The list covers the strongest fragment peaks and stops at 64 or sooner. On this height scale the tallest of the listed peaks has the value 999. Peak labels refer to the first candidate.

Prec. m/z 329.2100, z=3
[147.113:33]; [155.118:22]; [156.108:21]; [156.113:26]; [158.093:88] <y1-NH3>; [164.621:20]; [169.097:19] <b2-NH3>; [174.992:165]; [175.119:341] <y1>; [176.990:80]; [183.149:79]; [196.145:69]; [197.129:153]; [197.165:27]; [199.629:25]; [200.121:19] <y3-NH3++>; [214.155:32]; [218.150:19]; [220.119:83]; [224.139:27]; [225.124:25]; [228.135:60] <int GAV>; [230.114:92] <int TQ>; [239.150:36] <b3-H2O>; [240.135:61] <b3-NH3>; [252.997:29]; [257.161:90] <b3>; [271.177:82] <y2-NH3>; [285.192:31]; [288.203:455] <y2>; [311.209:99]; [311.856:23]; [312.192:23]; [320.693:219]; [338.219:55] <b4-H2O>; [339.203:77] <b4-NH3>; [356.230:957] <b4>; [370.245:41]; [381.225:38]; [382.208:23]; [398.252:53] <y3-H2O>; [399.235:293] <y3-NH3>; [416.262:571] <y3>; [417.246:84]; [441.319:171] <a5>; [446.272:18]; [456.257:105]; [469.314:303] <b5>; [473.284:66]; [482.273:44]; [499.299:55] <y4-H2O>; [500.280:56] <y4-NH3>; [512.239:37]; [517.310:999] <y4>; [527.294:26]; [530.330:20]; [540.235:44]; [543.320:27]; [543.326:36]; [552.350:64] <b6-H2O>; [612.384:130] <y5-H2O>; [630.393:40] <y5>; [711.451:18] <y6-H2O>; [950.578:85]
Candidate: KGAVITQIR [99%]
Modified residues: none; Calculated monoisotopic mass: 984.6080 Da; Error: +0.2 ppm; Explained intensity: 72%; Bond coverage: 6 of 8; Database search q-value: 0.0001; From protein: Vigilin (Hdlbp, Q8VDJ3); Position in protein: 1071-1079; Taxon: Mus musculus; Measured neutral mass: 984.608 Da; Order not fixed by the main ion series: K1-A3

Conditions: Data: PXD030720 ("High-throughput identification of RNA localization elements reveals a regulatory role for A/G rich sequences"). Sample source (organism): Mus musculus. Sample conditions: material: RNA pull-down eluate from differentiated neuronal cell lysate; extract: desthiobiotinylated RNA affinity purification. Cleavage enzyme: trypsin. Spectrometer: Q Exactive HF. Note that fragments of known charge are reported as if singly charged.